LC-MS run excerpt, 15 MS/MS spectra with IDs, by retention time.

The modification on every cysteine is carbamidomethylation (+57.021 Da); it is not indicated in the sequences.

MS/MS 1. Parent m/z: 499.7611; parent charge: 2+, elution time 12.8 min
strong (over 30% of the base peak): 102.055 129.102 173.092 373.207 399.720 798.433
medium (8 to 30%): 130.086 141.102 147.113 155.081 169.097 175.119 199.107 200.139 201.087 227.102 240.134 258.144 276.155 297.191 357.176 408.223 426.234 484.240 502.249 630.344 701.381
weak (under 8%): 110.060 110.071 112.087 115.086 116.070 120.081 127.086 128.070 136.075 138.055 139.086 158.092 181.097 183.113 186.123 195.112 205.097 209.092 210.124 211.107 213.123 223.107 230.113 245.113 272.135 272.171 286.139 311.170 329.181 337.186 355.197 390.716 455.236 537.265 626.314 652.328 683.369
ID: AEPAKEPEK [0.99]
What each peak is:
y(7)++ 399.720
y(1)-H2O+ 129.102
a(2)+ 173.092
y(3)+ 373.207
y(7)+ 798.433
E immonium 102.055
y(1)+ 147.113
int. EPAK 426.234
b(2)+ 201.087
int. PA-CO 141.102
y(1)-NH3+ 130.086
int. EP 227.102
y(6)+ 701.381
y(4)-H2O+ 484.240
b(5)-H2O++ 240.134
y(2)-H2O+ 258.144
int. EP-CO 199.107
int. PA 169.097
y(5)+ 630.344
int. AK 200.139
y(2)+ 276.155
int. PAK 297.191
y(4)+ 502.249
int. EP-H2O 209.092
y(3)-H2O+ 355.197
y(8)-H2O++ 455.236
int. AKE-H2O 311.170
int. AKE 329.181
int. PAKEPE 652.328
y(7)-H2O++ 390.716
b(6)+ 626.314
y(6)-H2O+ 683.369

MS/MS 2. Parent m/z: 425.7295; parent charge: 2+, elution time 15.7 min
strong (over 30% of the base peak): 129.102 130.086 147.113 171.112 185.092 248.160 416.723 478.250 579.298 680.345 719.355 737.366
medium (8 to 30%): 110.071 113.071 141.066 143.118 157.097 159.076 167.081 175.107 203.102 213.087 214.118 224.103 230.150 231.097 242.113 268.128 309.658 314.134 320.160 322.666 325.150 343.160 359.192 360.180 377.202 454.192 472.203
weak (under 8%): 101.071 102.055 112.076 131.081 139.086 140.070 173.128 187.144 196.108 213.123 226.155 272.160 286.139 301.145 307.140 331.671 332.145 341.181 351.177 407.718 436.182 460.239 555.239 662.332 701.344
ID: LGTTTETK [0.99]
What each peak is:
y(7)+ 737.366
y(2)+ 248.160
y(1)-H2O+ 129.102
y(7)-H2O+ 719.355
y(1)-NH3+ 130.086
y(6)+ 680.345
int. TT-H2O 185.092
p-H2O++ 416.723
y(1)+ 147.113
b(2)+ 171.112
y(5)+ 579.298
y(4)+ 478.250
y(3)-H2O+ 359.192
int. TT 203.102
a(2)+ 143.118
y(3)-NH3+ 360.180
y(2)-H2O+ 230.150
int. GT 159.076
int. TE 231.097
int. GT-H2O 141.066
int. TTE-H2O 314.134
int. TT-CO 175.107
int. TE-H2O 213.087
y(3)+ 377.202
int. TTE 332.145
E immonium 102.055
y(4)-H2O+ 460.239
int. GT-CO 131.081
b(3)+ 272.160
y(6)-H2O+ 662.332
y(6)-H2O++ 331.671

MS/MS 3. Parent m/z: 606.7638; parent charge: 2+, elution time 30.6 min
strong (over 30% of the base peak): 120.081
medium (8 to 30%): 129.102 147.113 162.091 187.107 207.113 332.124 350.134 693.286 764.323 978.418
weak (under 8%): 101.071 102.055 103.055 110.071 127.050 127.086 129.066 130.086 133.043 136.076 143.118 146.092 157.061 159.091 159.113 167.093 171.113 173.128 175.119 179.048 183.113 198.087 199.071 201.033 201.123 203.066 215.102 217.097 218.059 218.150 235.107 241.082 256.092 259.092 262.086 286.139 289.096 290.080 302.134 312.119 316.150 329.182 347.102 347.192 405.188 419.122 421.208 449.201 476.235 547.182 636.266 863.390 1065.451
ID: FSDVAGCEEAK [0.99]
What each peak is:
F immonium 120.081
y(7)+ 764.323
y(6)+ 693.286
y(1)-H2O+ 129.102
a(2)+ 207.113
int. DV-CO 187.107
b(3)+ 350.134
b(3)-H2O+ 332.124
y(9)+ 978.418
y(1)+ 147.113
C(cam) immonium 133.043
y(2)+ 218.150
b(2)+ 235.107
b(2)-H2O+ 217.097
y(1)-NH3+ 130.086
y(10)+ 1065.451
y(3)-H2O+ 329.182
a(4)+ 421.208
int. GC 218.059
y(8)+ 863.390
E immonium 102.055
int. CE 290.080
int. CEE 419.122
int. AGC 289.096
int. DV 215.102
int. SD 203.066
int. SDV 302.134
y(3)+ 347.192
int. VA 171.113
int. VA-CO 143.118
int. GCE 347.102
int. EE-H2O 241.082
b(4)+ 449.201
int. AG-CO 101.071
y(5)+ 636.266
int. DVA 286.139
int. CE-CO 262.086
int. EE 259.092
int. AG 129.066
y(4)+ 476.235
y(2)-NH3+ 201.123

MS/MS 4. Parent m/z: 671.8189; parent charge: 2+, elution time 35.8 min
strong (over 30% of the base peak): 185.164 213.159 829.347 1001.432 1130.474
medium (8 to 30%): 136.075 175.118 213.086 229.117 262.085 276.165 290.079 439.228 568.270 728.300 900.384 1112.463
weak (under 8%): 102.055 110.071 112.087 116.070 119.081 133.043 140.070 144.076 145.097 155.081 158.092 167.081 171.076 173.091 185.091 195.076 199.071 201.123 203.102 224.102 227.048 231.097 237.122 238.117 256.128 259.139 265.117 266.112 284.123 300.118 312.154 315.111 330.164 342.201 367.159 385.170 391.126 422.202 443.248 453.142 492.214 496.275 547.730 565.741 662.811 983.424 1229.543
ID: IVETATCEYTR [0.99]
What each peak is:
a(2)+ 185.164
y(9)+ 1130.474
b(2)+ 213.159
y(6)+ 829.347
y(8)+ 1001.432
y(7)+ 900.384
y(1)+ 175.118
y(5)+ 728.300
y(3)+ 439.228
int. ET-H2O 213.086
y(4)+ 568.270
int. TC 262.085
y(9)-H2O+ 1112.463
int. CE 290.079
int. VE 229.117
Y immonium 136.075
y(2)+ 276.165
b(3)+ 342.201
C(cam) immonium 133.043
int. TA 173.091
int. VE-CO 201.123
E immonium 102.055
int. TA-CO 145.097
p-H2O++ 662.811
y(1)-NH3+ 158.092
int. TCE 391.126
y(2)-NH3+ 259.139
y(10)+ 1229.543
int. YT 265.117
int. VET-H2O 312.154
int. ET 231.097
y(3)-NH3+ 422.202
int. TA-H2O 155.081
int. CEY 453.142
int. ET-CO 203.102
b(4)+ 443.248
R-NH3 immonium 112.087
int. YT-CO 237.122
y(8)-H2O+ 983.424
int. VET 330.164
b(5)-H2O+ 496.275
y(9)++ 565.741
y(8)-H2O++ 492.214

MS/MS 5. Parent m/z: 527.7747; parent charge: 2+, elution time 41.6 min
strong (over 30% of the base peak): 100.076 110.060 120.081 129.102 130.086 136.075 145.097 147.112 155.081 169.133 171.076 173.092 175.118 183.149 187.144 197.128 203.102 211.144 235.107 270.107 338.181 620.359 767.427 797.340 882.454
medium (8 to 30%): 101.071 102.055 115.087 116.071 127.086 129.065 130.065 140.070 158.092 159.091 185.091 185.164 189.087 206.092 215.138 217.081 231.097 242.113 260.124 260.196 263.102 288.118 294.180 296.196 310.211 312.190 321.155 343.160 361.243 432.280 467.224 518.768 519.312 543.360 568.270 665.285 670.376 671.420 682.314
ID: ATDFTSATLK [0.99]
What each peak is:
y(1)-H2O+ 129.102
F immonium 120.081
y(8)+ 882.454
a(2)+ 145.097
y(6)+ 620.359
b(2)-H2O+ 155.081
b(2)+ 173.092
y(1)+ 147.112
y(7)+ 767.427
b(3)-H2O+ 270.107
y(1)-NH3+ 130.086
y(5)+ 519.312
y(3)+ 361.243
y(2)+ 260.196
b(3)+ 288.118
a(3)+ 260.124
y(4)+ 432.280
p-H2O++ 518.768
Probably co-isolated: TEKPITLDNTEYR (3+, m/z 527.27): y(1)+ 175.118, b(2)+ 231.097, y(2)+ 338.181, y(3)+ 467.224, y(4)+ 568.270, b(6)+ 670.376, y(5)+ 682.314, y(6)+ 797.340

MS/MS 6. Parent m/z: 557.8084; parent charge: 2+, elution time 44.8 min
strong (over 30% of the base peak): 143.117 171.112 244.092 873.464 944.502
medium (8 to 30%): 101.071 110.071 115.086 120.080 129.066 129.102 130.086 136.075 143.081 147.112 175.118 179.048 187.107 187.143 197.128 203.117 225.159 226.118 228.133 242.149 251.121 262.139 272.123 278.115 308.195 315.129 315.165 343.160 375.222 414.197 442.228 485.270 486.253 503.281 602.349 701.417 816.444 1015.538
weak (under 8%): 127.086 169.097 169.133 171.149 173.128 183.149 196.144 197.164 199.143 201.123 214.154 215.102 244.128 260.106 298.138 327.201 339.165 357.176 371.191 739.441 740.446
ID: VAAGDVVQIDK [0.99]
What each peak is:
a(2)+ 143.117
b(2)+ 171.112
y(9)+ 944.502
int. AGD 244.092
y(8)+ 873.464
y(1)-H2O+ 129.102
y(2)+ 262.139
y(5)+ 602.349
int. VQ 228.133
y(10)+ 1015.538
y(1)+ 147.112
y(3)+ 375.222
int. GDV 272.123
int. AGDV 343.160
int. AA-CO 115.086
y(1)-NH3+ 130.086
y(4)+ 503.281
y(4)-NH3+ 486.253
b(3)+ 242.149
int. AG 129.066
Q immonium 101.071
int. DV-CO 187.107
y(6)+ 701.417
int. AA 143.081
int. DVVQ 442.228
b(5)+ 414.197
y(7)+ 816.444
int. AAGD 315.129
y(4)-H2O+ 485.270
int. GDVV 371.191
y(2)-H2O+ 244.128
a(3)+ 214.154
int. VVQ 327.201
int. VV-CO 171.149
int. DV 215.102
int. QID 357.176
int. VV 199.143

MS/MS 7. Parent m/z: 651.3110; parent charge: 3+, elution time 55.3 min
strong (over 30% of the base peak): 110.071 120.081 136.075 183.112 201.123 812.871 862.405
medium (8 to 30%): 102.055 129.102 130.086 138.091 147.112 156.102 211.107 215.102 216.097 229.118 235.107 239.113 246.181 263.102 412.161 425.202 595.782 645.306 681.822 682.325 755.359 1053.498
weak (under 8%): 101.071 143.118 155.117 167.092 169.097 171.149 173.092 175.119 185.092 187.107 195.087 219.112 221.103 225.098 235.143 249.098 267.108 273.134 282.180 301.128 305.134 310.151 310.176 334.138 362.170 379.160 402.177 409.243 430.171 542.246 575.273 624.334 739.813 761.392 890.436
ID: EVVDFATHYEHSQYVK [0.99]
What each peak is:
a(2)+ 201.123
H immonium 110.071
F immonium 120.081
y(14)++ 862.405
Y immonium 136.075
y(13)++ 812.871
int. DF-CO 235.107
y(1)+ 147.112
b(2)+ 229.118
p-H2O+++ 645.306
y(1)-H2O+ 129.102
y(1)-NH3+ 130.086
int. VD 215.102
y(12)++ 755.359
a(1)+ 102.055
y(11)++ isotope 682.325
int. DF 263.102
b(2)-H2O+ 211.107
y(11)++ 681.822
y(8)+ 1053.498
int. HYE-H2O 412.161
y(9)++ 595.782
int. SQ 216.097
b(4)-H2O+ 425.202
int. TH 239.113
y(2)+ 246.181
int. HY 301.128
int. HYE 430.171
y(6)+ 761.392
y(5)+ 624.334
Q immonium 101.071
y(14)+++ 575.273
int. VD-CO 187.107
int. EH 267.108
b(3)-H2O+ 310.176
int. TH-H2O 221.103
int. VDF 362.170
int. THY 402.177
y(7)+ 890.436
int. DFA 334.138
y(3)+ 409.243
int. SQY 379.160
int. EH-H2O 249.098
y(13)+++ 542.246
int. ATH 310.151
int. HY-CO 273.134
int. HS 225.098
int. AT 173.092
int. FA 219.112

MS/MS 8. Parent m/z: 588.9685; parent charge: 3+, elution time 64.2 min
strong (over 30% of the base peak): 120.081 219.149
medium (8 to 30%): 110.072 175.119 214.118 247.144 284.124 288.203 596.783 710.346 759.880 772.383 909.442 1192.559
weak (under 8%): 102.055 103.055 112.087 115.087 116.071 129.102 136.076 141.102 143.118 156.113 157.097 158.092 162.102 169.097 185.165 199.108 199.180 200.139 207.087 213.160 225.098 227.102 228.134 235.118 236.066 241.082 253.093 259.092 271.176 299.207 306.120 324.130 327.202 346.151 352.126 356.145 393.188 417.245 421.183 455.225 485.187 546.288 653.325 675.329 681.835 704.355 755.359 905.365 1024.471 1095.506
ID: VFVGGLPADHPEEELR [0.99]
What each peak is:
F immonium 120.081
a(2)+ 219.149
b(2)+ 247.144
y(6)+ 772.383
H immonium 110.072
y(10)++ 596.783
y(14)++ 759.880
y(13)++ 710.346
y(2)+ 288.203
int. VGG 214.118
y(1)+ 175.119
y(7)+ 909.442
int. PAD 284.124
y(10)+ 1192.559
int. VG 157.097
int. DH-CO 225.098
int. PADH 421.183
int. PE 227.102
int. PA 169.097
int. PA-CO 141.102
int. DH 253.093
y(4)+ 546.288
y(1)-NH3+ 158.092
int. PE-CO 199.108
int. PEE 356.145
int. PEEE 485.187
y(7)++ 455.225
int. HP 235.118
y(12)++ 681.835
y(3)+ 417.245
int. VG-CO 129.102
int. EE 259.092
y(5)+ 675.329
int. GGL 228.134
y(8)+ 1024.471
y(2)-NH3+ 271.176
int. ADH 324.130
y(9)+ 1095.506
int. EE-H2O 241.082
R-NH3 immonium 112.087
int. VGGL 327.202
y(11)++ 653.325
E immonium 102.055
y(6)-NH3+ 755.359

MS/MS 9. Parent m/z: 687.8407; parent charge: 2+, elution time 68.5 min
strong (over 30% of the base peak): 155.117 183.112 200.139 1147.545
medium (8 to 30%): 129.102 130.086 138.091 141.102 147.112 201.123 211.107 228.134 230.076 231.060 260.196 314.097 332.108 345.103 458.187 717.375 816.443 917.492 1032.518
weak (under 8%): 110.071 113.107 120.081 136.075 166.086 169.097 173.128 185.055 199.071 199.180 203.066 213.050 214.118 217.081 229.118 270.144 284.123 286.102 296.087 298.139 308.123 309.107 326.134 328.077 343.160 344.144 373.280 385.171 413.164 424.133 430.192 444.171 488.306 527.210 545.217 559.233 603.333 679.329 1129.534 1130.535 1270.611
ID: NLDDTVNDDILK [0.99]
What each peak is:
a(2)+ 200.139
y(10)+ 1147.545
int. TV-H2O 183.112
b(2)+ 228.134
int. NDD 345.103
y(6)+ 717.375
y(1)+ 147.112
int. ND 230.076
b(2)-NH3+ 211.107
int. DDT-H2O 314.097
int. TV 201.123
y(2)+ 260.196
y(9)+ 1032.518
y(7)+ 816.443
y(1)-NH3+ 130.086
y(1)-H2O+ 129.102
y(8)+ 917.492
int. DD 231.060
b(4)+ 458.187
int. DDT 332.108
int. TV-CO 173.128
y(4)+ 488.306
b(3)-NH3+ 326.134
b(3)+ 343.160
int. LD 229.118
y(3)+ 373.280
int. VNDD 444.171
int. LDD 344.144
y(5)+ 603.333
int. DT 217.081
y(10)-H2O+ isotope 1130.535
y(10)-H2O+ 1129.534
a(4)+ 430.192
p-NH3++ 679.329
int. VN 214.118
int. DT-H2O 199.071
int. DD-CO 203.066
b(5)+ 559.233

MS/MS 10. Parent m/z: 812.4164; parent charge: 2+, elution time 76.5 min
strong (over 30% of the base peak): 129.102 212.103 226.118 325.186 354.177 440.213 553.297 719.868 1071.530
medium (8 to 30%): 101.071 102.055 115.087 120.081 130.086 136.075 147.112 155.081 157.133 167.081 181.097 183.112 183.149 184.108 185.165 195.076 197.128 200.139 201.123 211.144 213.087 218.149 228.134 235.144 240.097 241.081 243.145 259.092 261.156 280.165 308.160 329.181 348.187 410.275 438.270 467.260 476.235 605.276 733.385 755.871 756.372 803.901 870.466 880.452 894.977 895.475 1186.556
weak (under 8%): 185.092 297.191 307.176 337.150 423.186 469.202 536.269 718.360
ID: LPNIDPQQIEEEAK [0.99]
What each peak is:
y(9)+ 1071.530
y(1)-H2O+ 129.102
b(3)+ 325.186
b(5)+ 553.297
int. PNID 440.213
int. PQQ 354.177
a(2)+ 183.149
y(1)+ 147.112
y(2)+ 218.149
y(10)+ 1186.556
Q immonium 101.071
y(13)++ isotope 756.372
y(1)-NH3+ 130.086
y(13)++ 755.871
b(2)+ 211.144
y(2)-H2O+ 200.139
a(4)+ 410.275
E immonium 102.055
b(4)+ 438.270
y(5)+ 605.276
y(2)-NH3+ 201.123
int. PQQI 467.260
y(3)-H2O+ 329.181
b(3)-NH3+ 308.160
p-NH3++ 803.901
y(4)+ 476.235
int. DPQQ 469.202
y(9)++ 536.269
y(6)+ 718.360
a(3)+ 297.191
b(3)-H2O+ 307.176

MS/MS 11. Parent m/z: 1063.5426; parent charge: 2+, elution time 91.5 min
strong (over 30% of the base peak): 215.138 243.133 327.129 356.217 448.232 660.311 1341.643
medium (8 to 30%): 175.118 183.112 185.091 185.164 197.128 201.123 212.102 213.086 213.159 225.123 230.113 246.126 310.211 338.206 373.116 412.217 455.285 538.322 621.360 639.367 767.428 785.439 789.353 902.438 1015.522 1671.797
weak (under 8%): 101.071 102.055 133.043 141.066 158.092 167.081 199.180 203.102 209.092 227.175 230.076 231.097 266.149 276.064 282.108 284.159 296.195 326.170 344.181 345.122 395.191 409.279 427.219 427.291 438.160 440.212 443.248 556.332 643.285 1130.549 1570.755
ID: ELIVTTQPNDILEPDCIR [0.99]
What each peak is:
b(2)+ 243.133
y(5)+ 660.311
a(2)+ 215.138
y(11)+ 1341.643
b(3)+ 356.217
int. PND 327.129
y(3)+ 448.232
y(1)+ 175.118
y(6)+ 789.353
b(2)-H2O+ 225.123
int. PDC 373.116
b(3)-H2O+ 338.206
y(7)+ 902.438
int. VT 201.123
int. PD-CO 185.091
int. PN 212.102
b(4)+ 455.285
int. IV-CO 185.164
int. PD 213.086
y(8)+ 1015.522
b(6)-H2O+ 639.367
b(5)-H2O+ 538.322
b(7)+ 785.439
int. IV 213.159
y(14)+ 1671.797
int. TQ 230.113
int. VT-H2O 183.112
b(7)-H2O+ 767.428
b(5)+ 556.332
Q immonium 101.071
int. PNDI 440.212
y(13)+ 1570.755
int. LI 227.175
int. LI-CO 199.180
y(1)-NH3+ 158.092
C(cam) immonium 133.043
a(4)+ 427.291
int. TT 203.102
y(5)-NH3+ 643.285
int. DC 276.064
int. ND 230.076
a(1)+ 102.055
y(9)+ 1130.549

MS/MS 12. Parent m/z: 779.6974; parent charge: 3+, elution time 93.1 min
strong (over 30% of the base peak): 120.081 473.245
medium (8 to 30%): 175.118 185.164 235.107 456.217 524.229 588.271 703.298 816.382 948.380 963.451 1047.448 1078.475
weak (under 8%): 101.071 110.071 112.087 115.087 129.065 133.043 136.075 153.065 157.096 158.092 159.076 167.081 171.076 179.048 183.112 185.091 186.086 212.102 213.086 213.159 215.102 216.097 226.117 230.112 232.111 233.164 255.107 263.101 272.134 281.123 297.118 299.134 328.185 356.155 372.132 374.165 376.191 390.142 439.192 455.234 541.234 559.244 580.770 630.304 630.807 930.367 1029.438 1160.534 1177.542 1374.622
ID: TGSQGQCTQVLVDFIDDPSNR [0.99]
What each peak is:
y(4)+ 473.245
F immonium 120.081
y(6)+ 703.298
y(1)+ 175.118
y(9)+ 1078.475
y(7)+ 816.382
y(5)+ 588.271
b(10)+ 1047.448
y(4)-NH3+ 456.217
int. VL-CO 185.164
b(9)+ 948.380
y(8)+ 963.451
int. DF-CO 235.107
Q immonium 101.071
b(2)+ 159.076
y(10)+ 1177.542
int. LVD 328.185
y(1)-NH3+ 158.092
b(4)-H2O+ 356.155
int. VL 213.159
C(cam) immonium 133.043
y(2)-NH3+ 272.134
b(11)+ 1160.534
int. QG 186.086
int. DF 263.101
b(4)+ 374.165
int. TQ 230.112
int. TQ-H2O 212.102
b(6)+ 559.244
int. PSN 299.134
y(4)-H2O+ 455.234
int. SQ 216.097
int. PS-CO 157.096
b(9)-H2O+ 930.367
y(3)+ 376.191
int. PSN-H2O 281.123
b(6)-H2O+ 541.234
int. PS-H2O 167.081
b(10)-H2O+ 1029.438
int. PS 185.091
int. DP 213.086
int. VD 215.102
int. QCT 390.142
b(13)+ 1374.622
R-NH3 immonium 112.087
int. QCT-H2O 372.132

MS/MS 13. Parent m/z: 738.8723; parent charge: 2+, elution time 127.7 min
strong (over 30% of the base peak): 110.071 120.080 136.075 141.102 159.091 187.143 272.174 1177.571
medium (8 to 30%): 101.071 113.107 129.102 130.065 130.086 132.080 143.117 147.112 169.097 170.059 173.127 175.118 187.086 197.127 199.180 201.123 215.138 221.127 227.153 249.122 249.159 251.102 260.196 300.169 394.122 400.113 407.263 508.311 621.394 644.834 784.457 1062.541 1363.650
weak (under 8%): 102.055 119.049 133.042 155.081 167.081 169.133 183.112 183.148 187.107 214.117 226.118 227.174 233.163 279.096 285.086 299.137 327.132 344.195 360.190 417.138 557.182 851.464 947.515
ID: IWDDYYLTFIK [0.99]
What each peak is:
Y immonium 136.075
W immonium 159.091
F immonium 120.080
y(9)+ 1177.571
a(2)+ 272.174
int. LT-CO 187.143
b(2)+ 300.169
y(1)+ 147.112
y(1)-H2O+ 129.102
int. DDY 394.122
y(1)-NH3+ 130.086
int. LT 215.138
y(2)+ 260.196
int. TF-CO 221.127
int. LT-H2O 197.127
y(6)+ 784.457
y(10)+ 1363.650
y(4)+ 508.311
y(3)+ 407.263
int. DY-CO 251.102
int. TF 249.122
y(5)+ 621.394
y(8)+ 1062.541
int. WDD 417.138
int. DY 279.096
int. YY 327.132
int. YY-CO 299.137
int. DDYY 557.182
y(7)+ 947.515

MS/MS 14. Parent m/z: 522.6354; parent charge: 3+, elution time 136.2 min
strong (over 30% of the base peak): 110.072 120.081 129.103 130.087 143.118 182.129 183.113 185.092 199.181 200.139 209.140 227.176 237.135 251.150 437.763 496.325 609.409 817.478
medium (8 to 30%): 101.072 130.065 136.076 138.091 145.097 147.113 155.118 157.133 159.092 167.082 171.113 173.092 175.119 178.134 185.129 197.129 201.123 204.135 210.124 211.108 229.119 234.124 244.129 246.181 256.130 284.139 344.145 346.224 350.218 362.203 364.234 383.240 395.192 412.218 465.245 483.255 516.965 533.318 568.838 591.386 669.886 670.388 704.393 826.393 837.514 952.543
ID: QVTTALDDLLLHVK [0.99]
What each peak is:
H immonium 110.072
y(1)-NH3+ 130.087
y(4)+ 496.325
y(1)-H2O+ 129.103
y(5)+ 609.409
a(2)+ 200.139
int. LDD 344.145
y(3)+ 383.240
b(2)-H2O+ 210.124
y(1)+ 147.113
b(5)-H2O+ 483.255
p-NH3+++ 516.965
int. LLH 364.234
a(1)+ 101.072
y(2)+ 246.181
y(12)++ isotope 670.388
b(8)-H2O+ 826.393
int. LHV 350.218
y(10)++ 568.838
b(2)-NH3+ 211.108
b(4)-H2O+ 412.218
y(7)+ 837.514
y(8)+ 952.543
y(9)++ 533.318
y(12)++ 669.886

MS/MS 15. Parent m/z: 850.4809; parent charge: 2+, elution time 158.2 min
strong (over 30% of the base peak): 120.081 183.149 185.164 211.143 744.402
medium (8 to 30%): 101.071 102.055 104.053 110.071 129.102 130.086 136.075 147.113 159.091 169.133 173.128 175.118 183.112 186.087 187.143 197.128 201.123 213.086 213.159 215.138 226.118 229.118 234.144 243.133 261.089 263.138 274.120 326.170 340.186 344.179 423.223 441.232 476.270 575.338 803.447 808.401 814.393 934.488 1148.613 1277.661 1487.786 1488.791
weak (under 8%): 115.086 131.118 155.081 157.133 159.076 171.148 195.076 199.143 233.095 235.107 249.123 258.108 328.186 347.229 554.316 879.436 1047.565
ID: LVPIETLMEVVELSK [0.99]
What each peak is:
y(13)++ 744.402
a(2)+ 185.164
int. PIE 340.186
y(11)+ 1277.661
y(2)+ 234.144
y(1)-H2O+ 129.102
y(8)+ 934.488
y(1)-NH3+ 130.086
y(4)+ 476.270
y(5)+ 575.338
int. PIET 441.232
int. IET-H2O 326.170
y(10)+ 1148.613
M immonium 104.053
y(1)+ 147.113
y(13)+ isotope 1488.791
y(13)+ 1487.786
y(7)+ 803.447
E immonium 102.055
b(2)+ 213.159
int. IET 344.179
y(9)+ 1047.565
int. PIETL 554.316
y(3)+ 347.229
int. EVV 328.186

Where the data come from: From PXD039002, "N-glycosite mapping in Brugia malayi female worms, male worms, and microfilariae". This one is from Brugia malayi. The sample: material: microfilariae; time: microfilariae; treatment: PNGase F deglycosylation in 18O water; extract: total tryptic peptides (no enrichment). Digestion enzyme: trypsin. Tandem mass spectra were obtained on Q Exactive by means of HCD fragmentation.